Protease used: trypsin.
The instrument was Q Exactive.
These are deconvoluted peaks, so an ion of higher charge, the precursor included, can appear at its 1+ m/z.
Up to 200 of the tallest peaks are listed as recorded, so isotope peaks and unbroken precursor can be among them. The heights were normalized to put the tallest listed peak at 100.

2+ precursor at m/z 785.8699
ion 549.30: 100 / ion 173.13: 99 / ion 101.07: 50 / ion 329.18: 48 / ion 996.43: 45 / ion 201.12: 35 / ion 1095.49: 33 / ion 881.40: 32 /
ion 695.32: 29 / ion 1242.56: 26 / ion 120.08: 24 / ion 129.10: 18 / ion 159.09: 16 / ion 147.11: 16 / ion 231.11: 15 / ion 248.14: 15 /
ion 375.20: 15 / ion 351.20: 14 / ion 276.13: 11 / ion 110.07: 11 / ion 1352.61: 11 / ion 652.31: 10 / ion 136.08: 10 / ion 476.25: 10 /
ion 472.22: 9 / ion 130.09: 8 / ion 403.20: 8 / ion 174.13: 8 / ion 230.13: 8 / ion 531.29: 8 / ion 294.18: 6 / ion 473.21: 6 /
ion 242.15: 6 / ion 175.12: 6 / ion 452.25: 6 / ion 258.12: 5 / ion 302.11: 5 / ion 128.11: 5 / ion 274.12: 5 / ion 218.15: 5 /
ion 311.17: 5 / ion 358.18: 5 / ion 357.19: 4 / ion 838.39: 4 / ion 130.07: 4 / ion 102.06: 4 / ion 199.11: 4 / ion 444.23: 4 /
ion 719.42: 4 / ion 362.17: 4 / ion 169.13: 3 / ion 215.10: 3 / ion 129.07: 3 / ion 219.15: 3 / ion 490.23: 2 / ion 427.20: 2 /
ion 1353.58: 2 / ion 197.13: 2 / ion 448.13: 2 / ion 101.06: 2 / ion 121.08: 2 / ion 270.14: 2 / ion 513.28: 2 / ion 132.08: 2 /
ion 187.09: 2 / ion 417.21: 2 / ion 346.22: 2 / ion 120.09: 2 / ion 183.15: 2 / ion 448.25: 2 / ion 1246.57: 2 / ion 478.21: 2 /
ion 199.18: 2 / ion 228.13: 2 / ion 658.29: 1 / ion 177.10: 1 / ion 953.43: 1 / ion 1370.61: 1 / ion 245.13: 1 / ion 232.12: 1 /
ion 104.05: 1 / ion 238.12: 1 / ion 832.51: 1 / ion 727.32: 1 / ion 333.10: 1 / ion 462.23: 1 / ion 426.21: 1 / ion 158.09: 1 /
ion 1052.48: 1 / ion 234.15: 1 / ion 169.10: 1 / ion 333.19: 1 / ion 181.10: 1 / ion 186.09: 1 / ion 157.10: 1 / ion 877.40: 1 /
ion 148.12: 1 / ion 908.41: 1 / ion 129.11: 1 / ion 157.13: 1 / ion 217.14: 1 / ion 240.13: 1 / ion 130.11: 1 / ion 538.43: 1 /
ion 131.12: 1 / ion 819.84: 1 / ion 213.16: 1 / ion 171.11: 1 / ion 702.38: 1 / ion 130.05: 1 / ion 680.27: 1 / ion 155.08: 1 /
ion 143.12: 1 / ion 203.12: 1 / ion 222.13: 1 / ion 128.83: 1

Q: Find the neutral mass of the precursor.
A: Take the m/z, subtract 1.00728, multiply what remains by 2, and you get 1569.725 Da.

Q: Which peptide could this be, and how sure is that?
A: AFGVTRSM(+15.99)WADDAK
Posterior probability: 0.98

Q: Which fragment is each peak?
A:
- imm(M), 104.05
- imm(F), 120.08
- imm(F)+i, 121.08
- y1-18, 129.10
- y1-17, 130.09
- y1, 147.11
- y1+i, 148.12
- imm(W), 159.09
- y2-17, 201.12
- y2, 218.15
- a3, 248.14
- b3-18, 258.12
- b3, 276.13
- b4-18, 357.19
- b4, 375.20
- a5, 448.25
- b5, 476.25
- b9, 1052.48
- y9, 1095.49
- y12, 1352.61
- b12, 1353.58

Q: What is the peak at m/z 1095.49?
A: For m/z 1095.49, the assignment is y9: the last 9 residues (RSMWADDAK), charge 1+.

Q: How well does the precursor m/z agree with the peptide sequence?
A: Using the theoretical m/z of 785.8696, one obtains an error of +0.4 ppm.

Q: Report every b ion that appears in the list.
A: b3, b4, b5, b9 and b12.

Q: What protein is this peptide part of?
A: DNA polymerase eta (POLH, Q9Y253), residues 56 to 69.